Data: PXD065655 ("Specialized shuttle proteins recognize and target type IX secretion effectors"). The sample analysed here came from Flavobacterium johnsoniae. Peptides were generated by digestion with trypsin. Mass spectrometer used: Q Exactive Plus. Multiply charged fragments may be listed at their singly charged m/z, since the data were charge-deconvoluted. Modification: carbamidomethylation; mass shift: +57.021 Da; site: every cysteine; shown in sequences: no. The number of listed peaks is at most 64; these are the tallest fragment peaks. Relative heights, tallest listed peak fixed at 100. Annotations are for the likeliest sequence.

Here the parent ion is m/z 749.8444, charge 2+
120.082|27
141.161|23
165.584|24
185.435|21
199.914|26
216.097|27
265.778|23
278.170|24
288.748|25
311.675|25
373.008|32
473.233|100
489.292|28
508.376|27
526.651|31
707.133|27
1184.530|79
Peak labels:
473.233  y4
1184.530  y10
216.097  b3
120.082  imm F
Proposed peptide: AGSVSSFEFNPDNK
Reliability: low, 60%
Next best: something unlisted, low, 40%
Measured neutral mass: 1497.674 Da